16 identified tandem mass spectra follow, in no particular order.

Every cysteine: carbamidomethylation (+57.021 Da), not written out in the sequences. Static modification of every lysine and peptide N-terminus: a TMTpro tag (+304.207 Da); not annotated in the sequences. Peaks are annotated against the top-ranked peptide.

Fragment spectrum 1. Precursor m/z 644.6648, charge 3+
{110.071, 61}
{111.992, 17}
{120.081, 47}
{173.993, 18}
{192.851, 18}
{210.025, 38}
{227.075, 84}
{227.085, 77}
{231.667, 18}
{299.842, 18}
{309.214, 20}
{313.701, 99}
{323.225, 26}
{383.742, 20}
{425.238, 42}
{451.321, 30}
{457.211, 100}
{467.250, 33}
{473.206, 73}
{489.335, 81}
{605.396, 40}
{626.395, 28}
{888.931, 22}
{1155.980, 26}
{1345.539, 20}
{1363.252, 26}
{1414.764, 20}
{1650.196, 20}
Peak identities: y1 (451.321); y3 (605.396); b2 (489.335); b3 (626.395); b3++ (313.701); b5++ (467.250); immonium H (110.071); immonium F (120.081)
Matches:
  IAHFCSM[+15.9949]CGPK (prob. 99%)
Error: +0.7 ppm
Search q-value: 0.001

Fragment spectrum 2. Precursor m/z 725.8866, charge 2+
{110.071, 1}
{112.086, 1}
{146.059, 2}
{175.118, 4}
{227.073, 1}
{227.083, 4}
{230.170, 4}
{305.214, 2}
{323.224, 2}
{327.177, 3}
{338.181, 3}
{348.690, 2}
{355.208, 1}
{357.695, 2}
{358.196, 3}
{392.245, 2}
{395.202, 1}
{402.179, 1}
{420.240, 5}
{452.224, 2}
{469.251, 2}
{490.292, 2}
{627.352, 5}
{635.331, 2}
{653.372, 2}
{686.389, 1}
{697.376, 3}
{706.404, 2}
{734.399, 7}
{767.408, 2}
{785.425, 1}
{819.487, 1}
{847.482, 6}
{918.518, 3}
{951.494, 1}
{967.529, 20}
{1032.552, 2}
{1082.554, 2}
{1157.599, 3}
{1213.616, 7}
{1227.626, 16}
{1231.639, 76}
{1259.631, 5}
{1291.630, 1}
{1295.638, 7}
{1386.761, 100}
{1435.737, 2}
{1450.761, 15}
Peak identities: y1 (175.118); b1 (420.240); b4 (635.331); b5 (734.399); b6 (847.482); b7 (918.518); b9 (1032.552); y3-CH4SO (355.208); y3-NH3 (402.179); y5-CH4SO (469.251); y7-CH4SO (653.372); y11-CH4SO (967.529); a1 (392.245); a5 (706.404); a6 (819.487); p (1450.761); immonium R-NH3 (112.086); intact tag (305.214)
Matches:
  DGTGVIAGGPM[+15.9949]R (prob. 90%)
Error: +1.1 ppm
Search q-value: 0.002

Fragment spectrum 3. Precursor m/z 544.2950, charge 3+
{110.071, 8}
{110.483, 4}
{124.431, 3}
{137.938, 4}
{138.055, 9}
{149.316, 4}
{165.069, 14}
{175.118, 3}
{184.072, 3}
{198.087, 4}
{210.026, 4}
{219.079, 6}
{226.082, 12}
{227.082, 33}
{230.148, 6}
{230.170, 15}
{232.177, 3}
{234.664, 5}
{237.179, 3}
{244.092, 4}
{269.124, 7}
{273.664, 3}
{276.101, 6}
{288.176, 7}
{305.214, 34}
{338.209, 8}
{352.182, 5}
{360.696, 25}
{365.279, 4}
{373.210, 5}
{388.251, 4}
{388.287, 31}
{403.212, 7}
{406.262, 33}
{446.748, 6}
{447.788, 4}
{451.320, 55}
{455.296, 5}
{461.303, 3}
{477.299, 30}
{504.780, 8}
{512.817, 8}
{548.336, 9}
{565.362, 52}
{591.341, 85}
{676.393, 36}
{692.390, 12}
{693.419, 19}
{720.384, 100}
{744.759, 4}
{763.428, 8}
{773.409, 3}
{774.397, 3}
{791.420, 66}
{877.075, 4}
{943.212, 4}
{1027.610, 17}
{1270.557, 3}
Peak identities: y1 (451.320); y2 (565.362); y3 (693.419); b1 (406.262); b2 (477.299); b3 (591.341); b4 (720.384); b5 (791.420); y2-NH3 (548.336); y3-NH3 (676.393); b5-H2O (773.409); b5-NH3 (774.397); a4 (692.390); a5 (763.428); int AM[+15.9949] (219.079); int NE-H2O (226.082); int NE (244.092); int M[+15.9949]Q (276.101); intact tag (305.214)
Matches:
  TANEAM[+15.9949]QNK (prob. 99%)
Error: -0.6 ppm
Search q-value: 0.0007

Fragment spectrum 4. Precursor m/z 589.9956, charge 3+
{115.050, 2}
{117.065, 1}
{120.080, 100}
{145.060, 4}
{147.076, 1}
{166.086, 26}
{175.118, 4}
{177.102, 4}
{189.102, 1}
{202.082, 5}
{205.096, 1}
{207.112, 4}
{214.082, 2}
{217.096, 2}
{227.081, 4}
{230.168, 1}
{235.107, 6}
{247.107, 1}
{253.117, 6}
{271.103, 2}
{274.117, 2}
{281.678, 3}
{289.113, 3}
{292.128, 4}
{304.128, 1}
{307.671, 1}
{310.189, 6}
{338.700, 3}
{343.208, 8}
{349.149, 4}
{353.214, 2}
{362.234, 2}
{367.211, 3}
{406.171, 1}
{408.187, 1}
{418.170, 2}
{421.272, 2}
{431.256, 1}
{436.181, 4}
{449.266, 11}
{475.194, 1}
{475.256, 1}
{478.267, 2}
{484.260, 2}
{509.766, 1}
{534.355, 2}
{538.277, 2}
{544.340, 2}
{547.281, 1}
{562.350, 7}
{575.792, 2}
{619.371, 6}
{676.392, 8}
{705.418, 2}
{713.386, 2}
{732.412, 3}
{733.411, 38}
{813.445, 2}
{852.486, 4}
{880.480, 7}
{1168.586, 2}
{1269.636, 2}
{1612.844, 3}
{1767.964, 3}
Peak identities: y1 (175.118); y3 (343.208); y5++ (307.671); y8++ (478.267); b4 (813.445); b9++ (713.386); p (1767.964); int VFDL (475.256); immonium F (120.080)
Matches:
  FVFDLLDRDPAR (prob. 85%)
Error: +0.5 ppm
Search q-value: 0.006

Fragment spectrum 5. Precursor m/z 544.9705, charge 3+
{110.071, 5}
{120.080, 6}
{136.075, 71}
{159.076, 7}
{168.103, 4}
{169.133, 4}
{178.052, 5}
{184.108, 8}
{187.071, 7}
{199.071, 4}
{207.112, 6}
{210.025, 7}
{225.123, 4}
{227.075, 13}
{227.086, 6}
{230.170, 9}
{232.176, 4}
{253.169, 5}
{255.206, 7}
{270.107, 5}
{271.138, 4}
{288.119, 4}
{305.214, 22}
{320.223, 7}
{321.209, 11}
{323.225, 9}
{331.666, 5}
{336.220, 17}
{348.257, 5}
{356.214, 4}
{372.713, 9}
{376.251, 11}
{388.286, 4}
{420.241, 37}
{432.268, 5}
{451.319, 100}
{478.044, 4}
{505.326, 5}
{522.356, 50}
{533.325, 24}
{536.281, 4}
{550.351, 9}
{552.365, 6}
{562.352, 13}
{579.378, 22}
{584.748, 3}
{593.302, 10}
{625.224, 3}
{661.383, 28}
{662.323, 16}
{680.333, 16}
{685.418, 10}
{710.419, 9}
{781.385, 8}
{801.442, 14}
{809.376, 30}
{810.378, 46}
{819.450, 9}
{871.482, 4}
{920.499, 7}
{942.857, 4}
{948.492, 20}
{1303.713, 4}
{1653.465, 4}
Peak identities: y1 (451.319); y2 (522.356); y3 (685.418); y5 (871.482); b1 (420.241); b2 (533.325); b3 (661.383); b5 (819.450); b6 (948.492); y2-NH3++ (253.169); b5-H2O (801.442); a2 (505.326); a6 (920.499); int TG (159.076); int GE (187.071); int TGE-H2O (270.107); int TGE (288.119); immonium Y (136.075); intact tag (305.214)
Matches:
  DIQTGEYAK (prob. 90%)
Error: -7.3 ppm
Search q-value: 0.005

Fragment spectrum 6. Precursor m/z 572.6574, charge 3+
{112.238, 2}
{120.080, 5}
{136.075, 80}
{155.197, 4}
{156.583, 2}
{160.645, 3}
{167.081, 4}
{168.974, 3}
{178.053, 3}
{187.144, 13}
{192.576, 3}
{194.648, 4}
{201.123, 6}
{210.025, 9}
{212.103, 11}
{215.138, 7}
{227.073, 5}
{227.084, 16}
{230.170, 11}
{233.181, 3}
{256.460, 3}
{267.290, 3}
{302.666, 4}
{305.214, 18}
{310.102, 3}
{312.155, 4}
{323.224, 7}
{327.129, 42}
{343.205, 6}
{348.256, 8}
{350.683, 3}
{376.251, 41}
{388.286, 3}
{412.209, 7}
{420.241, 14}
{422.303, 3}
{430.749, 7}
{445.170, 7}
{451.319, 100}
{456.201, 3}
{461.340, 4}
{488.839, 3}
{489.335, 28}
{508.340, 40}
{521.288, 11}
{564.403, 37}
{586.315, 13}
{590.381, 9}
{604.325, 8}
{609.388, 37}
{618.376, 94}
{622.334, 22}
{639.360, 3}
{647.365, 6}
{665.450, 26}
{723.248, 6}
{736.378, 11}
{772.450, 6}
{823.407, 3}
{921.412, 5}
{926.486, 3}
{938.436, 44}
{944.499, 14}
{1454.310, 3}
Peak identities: y1 (451.319); y2 (564.403); y3 (665.450); b1 (420.241); b2 (521.288); b3 (622.334); b4 (736.378); b5 (823.407); b6 (938.436); b3-H2O (604.325); b6-NH3 (921.412); intact tag (305.214)
Matches:
  DTTNSDLTIK (prob. 90%)
Error: -5.5 ppm
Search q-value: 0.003

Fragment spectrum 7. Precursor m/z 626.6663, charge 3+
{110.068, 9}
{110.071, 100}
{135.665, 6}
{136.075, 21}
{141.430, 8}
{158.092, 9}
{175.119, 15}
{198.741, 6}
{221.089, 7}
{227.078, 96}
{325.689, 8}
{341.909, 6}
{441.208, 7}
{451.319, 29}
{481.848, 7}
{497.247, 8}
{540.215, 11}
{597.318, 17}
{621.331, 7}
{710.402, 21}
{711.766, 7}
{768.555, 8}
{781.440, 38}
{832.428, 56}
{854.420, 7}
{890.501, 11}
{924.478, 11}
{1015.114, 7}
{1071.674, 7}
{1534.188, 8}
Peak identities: y1 (175.119); y5 (621.331); y7 (832.428); b2 (597.318); b3 (710.402); b4 (781.440); y1-NH3 (158.092); immonium H (110.071); immonium Y (136.075)
Matches:
  YELAHQPNFIEGR (prob. 99%)
Error: +0.8 ppm
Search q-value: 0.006

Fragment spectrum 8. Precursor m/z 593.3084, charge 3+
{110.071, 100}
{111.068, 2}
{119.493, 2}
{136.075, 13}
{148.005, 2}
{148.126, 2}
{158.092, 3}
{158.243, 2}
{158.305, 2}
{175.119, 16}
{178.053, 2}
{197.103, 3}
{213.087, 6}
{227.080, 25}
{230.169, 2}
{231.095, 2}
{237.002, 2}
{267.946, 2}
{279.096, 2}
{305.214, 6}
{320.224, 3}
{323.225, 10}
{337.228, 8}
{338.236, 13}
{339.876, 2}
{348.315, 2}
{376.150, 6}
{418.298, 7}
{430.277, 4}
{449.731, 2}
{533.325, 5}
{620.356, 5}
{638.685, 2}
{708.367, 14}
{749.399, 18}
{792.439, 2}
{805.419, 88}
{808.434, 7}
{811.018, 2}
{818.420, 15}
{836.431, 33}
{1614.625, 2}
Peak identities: y1 (175.119); y4 (430.277); y6 (708.367); y7 (805.419); b1 (418.298); b2 (533.325); b3 (620.356); b4 (749.399); b5 (836.431); y1-NH3 (158.092); b5-H2O (818.420); a5 (808.434); int PD (213.087); int DY (279.096); int PDY (376.150); immonium H (110.071); immonium Y (136.075); intact tag (305.214)
Matches:
  IDSESHPDYAALR (prob. 99%)
Error: +3.7 ppm
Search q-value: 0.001

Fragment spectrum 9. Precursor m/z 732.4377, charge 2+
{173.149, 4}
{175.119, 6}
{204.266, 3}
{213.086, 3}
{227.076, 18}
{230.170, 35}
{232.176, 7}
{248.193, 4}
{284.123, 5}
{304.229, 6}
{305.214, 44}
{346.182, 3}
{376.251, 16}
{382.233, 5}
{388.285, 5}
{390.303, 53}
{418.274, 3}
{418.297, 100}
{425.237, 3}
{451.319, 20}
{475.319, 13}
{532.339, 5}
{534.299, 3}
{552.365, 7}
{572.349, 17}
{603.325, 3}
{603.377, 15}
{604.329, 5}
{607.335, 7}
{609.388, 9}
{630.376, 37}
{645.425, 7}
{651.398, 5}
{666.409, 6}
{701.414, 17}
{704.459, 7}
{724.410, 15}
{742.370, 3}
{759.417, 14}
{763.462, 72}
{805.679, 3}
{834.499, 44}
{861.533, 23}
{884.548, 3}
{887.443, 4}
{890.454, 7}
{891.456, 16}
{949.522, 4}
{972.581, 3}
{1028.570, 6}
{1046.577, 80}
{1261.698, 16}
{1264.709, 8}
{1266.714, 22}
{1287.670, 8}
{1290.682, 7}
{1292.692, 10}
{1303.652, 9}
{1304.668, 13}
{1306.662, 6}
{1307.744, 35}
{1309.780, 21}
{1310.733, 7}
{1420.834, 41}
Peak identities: y1 (451.319); y2 (552.365); y3 (609.388); y4 (666.409); y5 (763.462); y5++ (382.233); y6 (834.499); y7 (949.522); y8 (1046.577); b1 (418.297); b3 (630.376); b4 (701.414); y8-H2O (1028.570); a1 (390.303); int PD (213.086); int PDA (284.123); intact tag (305.214)
Matches:
  LPDAPGGTK (prob. 99%)
Error: -2.2 ppm
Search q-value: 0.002

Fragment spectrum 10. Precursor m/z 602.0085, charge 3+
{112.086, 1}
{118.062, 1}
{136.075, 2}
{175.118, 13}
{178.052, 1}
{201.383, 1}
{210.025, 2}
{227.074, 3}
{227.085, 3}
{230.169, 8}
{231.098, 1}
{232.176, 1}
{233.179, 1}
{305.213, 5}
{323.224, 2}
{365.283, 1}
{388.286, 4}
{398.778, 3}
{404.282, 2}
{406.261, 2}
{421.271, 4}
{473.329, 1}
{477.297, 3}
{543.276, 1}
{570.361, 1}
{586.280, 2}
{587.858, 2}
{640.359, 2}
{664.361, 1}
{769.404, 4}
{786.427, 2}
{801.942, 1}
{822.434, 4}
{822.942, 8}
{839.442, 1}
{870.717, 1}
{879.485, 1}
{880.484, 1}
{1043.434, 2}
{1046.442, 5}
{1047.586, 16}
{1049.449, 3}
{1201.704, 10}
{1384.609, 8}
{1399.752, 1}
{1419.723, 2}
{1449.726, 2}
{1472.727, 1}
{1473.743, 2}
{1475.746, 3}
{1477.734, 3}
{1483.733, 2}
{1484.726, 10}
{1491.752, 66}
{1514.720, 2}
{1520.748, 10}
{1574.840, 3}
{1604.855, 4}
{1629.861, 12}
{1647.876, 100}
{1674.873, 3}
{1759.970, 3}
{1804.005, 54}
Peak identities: y1 (175.118); y8++ (664.361); b1 (406.261); b2 (477.297); b3 (640.359); b4 (769.404); b5 (1201.704); y5-NH3 (586.280); p (1804.005); immonium R-NH3 (112.086); immonium Y (136.075); intact tag (305.213)
Matches:
  TAYEKPTTER (prob. 90%)
Error: +0.7 ppm
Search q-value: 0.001

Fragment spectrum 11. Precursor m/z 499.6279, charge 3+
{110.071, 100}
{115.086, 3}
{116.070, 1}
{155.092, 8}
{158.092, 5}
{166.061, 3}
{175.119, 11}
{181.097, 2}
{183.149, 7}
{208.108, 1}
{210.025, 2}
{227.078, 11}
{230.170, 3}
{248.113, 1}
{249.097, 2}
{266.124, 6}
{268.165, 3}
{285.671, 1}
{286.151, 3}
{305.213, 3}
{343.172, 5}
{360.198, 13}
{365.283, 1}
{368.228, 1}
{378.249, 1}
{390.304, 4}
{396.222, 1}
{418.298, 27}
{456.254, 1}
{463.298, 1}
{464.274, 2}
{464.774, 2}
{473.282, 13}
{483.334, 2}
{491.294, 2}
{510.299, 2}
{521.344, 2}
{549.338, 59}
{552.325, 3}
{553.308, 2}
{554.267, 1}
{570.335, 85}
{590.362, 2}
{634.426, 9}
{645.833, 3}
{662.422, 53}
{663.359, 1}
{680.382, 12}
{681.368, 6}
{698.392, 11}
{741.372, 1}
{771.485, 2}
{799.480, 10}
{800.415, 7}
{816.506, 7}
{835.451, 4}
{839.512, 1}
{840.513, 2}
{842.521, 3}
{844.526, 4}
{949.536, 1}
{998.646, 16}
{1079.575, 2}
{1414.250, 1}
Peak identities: y1 (175.119); y4 (360.198); y5 (473.282); y6 (570.335); y6++ (285.671); y7 (698.392); y8 (835.451); y10 (1079.575); b1 (418.298); b2 (549.338); b3 (662.422); b4 (799.480); b5++ (464.274); y1-NH3 (158.092); y3-NH3 (286.151); y4-NH3 (343.172); y5-NH3 (456.254); y6-NH3 (553.308); y7-NH3 (681.368); a1 (390.304); a2 (521.344); a3 (634.426); a4 (771.485); int HQ (266.124); int PLG (268.165); int QPLG (396.222); immonium H (110.071); intact tag (305.213); b5++ M+1 (464.774)
Matches:
  IMIHQPLGGAR (prob. 99%)
Error: +0.1 ppm
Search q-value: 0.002

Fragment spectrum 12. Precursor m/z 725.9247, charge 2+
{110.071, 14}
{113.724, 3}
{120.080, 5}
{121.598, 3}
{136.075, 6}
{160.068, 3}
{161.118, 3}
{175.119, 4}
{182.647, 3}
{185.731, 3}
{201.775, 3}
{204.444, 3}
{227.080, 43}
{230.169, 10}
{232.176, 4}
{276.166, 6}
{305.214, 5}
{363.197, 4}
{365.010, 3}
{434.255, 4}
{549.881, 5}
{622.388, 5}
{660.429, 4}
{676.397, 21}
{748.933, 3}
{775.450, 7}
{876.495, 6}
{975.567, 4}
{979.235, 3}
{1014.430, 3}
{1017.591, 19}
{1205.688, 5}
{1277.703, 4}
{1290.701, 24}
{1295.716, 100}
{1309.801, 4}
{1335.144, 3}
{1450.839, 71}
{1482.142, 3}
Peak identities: y1 (175.119); y2 (276.166); y3 (363.197); y6 (676.397); y9 (1017.591); b1 (434.255); b3 (660.429); b4 (775.450); b5 (876.495); b6 (975.567); p (1450.839); intact tag (305.214)
Matches:
  ELLDTVISTR (prob. 99%)
Error: -1.0 ppm
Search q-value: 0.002

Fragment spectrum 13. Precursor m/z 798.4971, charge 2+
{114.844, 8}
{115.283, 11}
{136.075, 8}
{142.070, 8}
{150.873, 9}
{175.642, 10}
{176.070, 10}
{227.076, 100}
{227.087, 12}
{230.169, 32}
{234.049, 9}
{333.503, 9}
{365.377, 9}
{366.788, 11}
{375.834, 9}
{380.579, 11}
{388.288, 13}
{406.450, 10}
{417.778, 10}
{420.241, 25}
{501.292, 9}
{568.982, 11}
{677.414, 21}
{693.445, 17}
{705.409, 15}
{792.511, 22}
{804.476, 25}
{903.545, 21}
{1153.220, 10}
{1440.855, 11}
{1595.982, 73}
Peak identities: y3 (693.445); y4 (792.511); b1 (420.241); b4 (705.409); b5 (804.476); b6 (903.545); a4 (677.414); p (1595.982)
Matches:
  DVSVVVLEK (prob. 98%)
Error: +0.3 ppm
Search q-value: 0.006

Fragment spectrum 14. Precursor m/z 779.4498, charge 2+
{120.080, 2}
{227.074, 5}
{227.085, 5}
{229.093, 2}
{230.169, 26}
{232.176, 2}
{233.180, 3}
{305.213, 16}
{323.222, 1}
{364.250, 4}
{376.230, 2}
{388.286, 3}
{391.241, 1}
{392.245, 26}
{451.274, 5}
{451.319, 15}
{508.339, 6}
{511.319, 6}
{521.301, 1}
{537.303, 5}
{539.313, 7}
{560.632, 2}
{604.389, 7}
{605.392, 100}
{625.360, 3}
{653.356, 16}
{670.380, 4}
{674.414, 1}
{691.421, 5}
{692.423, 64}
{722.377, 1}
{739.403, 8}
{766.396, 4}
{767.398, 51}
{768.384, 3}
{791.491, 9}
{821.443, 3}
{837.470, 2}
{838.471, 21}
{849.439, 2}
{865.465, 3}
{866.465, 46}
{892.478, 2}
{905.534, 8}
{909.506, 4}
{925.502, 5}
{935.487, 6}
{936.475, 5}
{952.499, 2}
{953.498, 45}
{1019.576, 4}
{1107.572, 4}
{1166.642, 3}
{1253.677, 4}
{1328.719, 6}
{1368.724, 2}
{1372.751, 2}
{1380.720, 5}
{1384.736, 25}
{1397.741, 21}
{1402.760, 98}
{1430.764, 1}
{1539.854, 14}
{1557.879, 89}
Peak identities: y1 (451.319); y2 (508.339); y3 (605.392); y4 (692.423); y5 (791.491); y6 (905.534); y7 (1019.576); y8 (1166.642); b1 (392.245); b2 (539.313); b3 (653.356); b4 (767.398); b5 (866.465); b6 (953.498); b8 (1107.572); y4-H2O (674.414); b2-H2O (521.301); b5-NH3 (849.439); b6-H2O (935.487); b6-NH3 (936.475); a1 (364.250); a2 (511.319); a3 (625.360); a4 (739.403); a5 (838.471); a6 (925.502); p (1557.879); int NN (229.093); immonium F (120.080); intact tag (305.213)
Matches:
  SFNNVSPGK (prob. 99%)
Error: +2.7 ppm
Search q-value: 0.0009

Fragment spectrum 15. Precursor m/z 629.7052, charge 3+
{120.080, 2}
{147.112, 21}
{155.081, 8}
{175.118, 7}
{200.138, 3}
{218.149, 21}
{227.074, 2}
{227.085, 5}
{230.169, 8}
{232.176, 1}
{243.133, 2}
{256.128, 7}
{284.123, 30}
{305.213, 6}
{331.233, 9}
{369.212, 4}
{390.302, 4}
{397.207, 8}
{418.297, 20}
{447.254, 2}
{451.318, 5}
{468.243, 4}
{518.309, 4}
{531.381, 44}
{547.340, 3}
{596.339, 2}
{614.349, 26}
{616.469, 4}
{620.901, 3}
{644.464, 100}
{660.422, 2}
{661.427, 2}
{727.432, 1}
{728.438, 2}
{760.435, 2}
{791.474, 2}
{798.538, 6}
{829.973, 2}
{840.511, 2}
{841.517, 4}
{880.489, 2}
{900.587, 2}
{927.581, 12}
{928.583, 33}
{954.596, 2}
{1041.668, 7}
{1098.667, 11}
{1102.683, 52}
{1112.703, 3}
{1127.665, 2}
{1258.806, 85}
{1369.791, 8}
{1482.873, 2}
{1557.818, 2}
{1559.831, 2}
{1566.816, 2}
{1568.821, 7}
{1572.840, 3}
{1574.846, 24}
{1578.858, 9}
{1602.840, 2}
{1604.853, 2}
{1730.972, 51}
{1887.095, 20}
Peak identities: y1 (175.118); y4 (518.309); y6 (760.435); b4 (1127.665); b6 (1369.791); b7 (1482.873); b8++ (791.474); p (1887.095); immonium F (120.080); intact tag (305.213)
Matches:
  FKNELEIVMR (prob. 90%)
Error: -0.4 ppm
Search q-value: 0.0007

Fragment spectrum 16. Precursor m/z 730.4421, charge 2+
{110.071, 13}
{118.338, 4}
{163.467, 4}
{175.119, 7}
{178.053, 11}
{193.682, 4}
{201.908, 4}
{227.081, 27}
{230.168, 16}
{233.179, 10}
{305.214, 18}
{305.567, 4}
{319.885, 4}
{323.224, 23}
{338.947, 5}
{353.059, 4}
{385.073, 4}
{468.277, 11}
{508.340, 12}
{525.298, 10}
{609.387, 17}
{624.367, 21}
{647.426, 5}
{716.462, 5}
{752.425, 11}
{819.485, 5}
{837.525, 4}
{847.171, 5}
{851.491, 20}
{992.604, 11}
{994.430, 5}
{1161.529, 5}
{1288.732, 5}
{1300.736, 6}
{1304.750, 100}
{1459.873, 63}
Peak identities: y2 (508.340); y3 (609.387); y7 (992.604); b1 (468.277); b2 (525.298); b3 (624.367); b4 (752.425); b5 (851.491); y5-NH3 (819.485); p (1459.873); intact tag (305.214)
Matches:
  YGVQVTGK (prob. 99%)
Error: +0.3 ppm
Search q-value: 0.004

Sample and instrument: The enzyme used for digestion was trypsin. Data acquired on Orbitrap Exploris 480. Fragments with a clear isotope pattern were recalculated as singly charged ions.